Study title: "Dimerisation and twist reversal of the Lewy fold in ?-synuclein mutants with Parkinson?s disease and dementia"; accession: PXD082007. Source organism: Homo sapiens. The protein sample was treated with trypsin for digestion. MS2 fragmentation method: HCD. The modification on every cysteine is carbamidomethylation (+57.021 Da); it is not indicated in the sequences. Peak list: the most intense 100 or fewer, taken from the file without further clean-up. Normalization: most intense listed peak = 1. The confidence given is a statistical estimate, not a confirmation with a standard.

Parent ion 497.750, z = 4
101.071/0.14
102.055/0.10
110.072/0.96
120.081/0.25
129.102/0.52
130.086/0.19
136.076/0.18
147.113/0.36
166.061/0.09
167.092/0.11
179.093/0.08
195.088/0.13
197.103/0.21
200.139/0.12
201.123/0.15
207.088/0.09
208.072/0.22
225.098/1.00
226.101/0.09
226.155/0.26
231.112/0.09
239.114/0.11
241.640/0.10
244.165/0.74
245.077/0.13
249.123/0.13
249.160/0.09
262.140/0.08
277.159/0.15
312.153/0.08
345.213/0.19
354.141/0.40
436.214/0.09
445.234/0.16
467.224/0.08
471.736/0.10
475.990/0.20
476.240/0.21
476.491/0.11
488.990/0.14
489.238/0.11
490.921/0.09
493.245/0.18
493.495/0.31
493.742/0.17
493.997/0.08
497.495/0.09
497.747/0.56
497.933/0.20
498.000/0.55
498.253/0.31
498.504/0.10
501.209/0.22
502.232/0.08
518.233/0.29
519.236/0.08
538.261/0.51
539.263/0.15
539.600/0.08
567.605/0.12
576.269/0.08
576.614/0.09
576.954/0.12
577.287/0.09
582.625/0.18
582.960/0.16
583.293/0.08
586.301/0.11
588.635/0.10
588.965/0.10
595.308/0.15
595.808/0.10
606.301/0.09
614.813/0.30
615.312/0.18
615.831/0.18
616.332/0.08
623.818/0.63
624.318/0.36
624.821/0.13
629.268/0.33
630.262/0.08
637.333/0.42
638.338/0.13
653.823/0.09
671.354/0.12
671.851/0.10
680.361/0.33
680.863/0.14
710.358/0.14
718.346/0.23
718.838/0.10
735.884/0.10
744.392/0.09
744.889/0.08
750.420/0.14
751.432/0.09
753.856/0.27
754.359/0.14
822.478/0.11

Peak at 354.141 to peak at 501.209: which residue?
The two peaks differ by 147.068; this matches phenylalanine (F), residue mass 147.068.

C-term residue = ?
Residue: lysine (K).

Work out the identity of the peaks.
147.113  y1
244.165  y2
345.213  y3
241.640  y4++
277.159  y5++
595.308  y10++
623.818  y11++
680.361  y12++
744.392  y13++
588.635  y15+++
475.990  y16++++
225.098  b2
354.141  b3
501.209  b4
629.268  b5
653.823  b11++
436.214  b11+++
718.346  b12++
753.856  b13++
129.102  y1-H2O
130.086  y1-NH3
226.155  y2-H2O
586.301  y10-H2O++
614.813  y11-H2O++
671.354  y12-H2O++
207.088  b2-H2O
538.261  b9-NH3++
197.103  a2
493.245  precursor-H2O++++
493.495  precursor-NH3++++
497.747  precursor++++
167.092  int GH-CO
195.088  int GH
239.114  int HT
245.077  int DE
101.071  imm. Q
102.055  imm. E
110.072  imm. H
120.081  imm. F
226.101  b2 M+1
476.240  y16++++ M+1
476.491  y16++++ M+2
493.742  precursor-NH3++++ M+1
493.997  precursor-NH3++++ M+2
498.000  precursor++++ M+1
498.253  precursor++++ M+2
498.504  precursor++++ M+3
588.965  y15+++ M+1
595.808  y10++ M+1
615.312  y11-H2O++ M+1
624.318  y11++ M+1
624.821  y11++ M+2
671.851  y12-H2O++ M+1
680.863  y12++ M+1
744.889  y13++ M+1
754.359  b13++ M+1

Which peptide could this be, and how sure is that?
  SHEFQLGHRVDEAHTPK - 0.99